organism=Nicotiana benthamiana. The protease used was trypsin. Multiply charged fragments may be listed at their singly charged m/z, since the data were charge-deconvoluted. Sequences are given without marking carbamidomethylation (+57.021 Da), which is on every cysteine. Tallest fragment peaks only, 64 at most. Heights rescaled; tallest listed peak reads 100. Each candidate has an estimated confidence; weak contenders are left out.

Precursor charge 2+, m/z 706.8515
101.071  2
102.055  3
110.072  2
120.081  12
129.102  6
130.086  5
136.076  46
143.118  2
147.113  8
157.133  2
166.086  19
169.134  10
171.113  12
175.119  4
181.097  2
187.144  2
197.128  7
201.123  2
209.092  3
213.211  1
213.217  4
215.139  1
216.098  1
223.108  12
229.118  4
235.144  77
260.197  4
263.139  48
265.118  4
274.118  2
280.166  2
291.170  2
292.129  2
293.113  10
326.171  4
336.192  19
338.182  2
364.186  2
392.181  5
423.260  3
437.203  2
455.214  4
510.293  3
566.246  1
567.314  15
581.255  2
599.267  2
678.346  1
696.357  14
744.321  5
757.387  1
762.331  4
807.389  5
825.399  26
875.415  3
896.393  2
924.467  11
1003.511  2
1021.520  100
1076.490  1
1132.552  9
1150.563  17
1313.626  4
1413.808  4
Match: VYEPVEEGSYIK [0.99]
Mods: none
Formula: C65H97N13O22
Calculated mass: 1411.6871 Da
Error: +0.9 ppm
Intensity explained: 77%
Bond coverage: 11 of 11
Stretches of unproven order: none
Identified fragments:
mz,ion
147.113,y1
260.197,y2
423.260,y3
510.293,y4
567.314,y5
696.357,y6
825.399,y7
924.467,y8
1021.520,y9
1150.563,y10
1313.626,y11
263.139,b2
392.181,b3
129.102,y1-H2O
130.086,y1-NH3
678.346,y6-H2O
807.389,y7-H2O
1003.511,y9-H2O
1132.552,y10-H2O
235.144,a2
364.186,a3
169.134,int(PV-CO)
197.128,int(PV)
201.123,int(VE-CO)
229.118,int(VE)
265.118,int(YE-CO)
293.113,int(YE)
326.171,int(EPV)
455.214,int(EPVE)
599.267,int(PVEEGS)
102.055,imm E
136.076,imm Y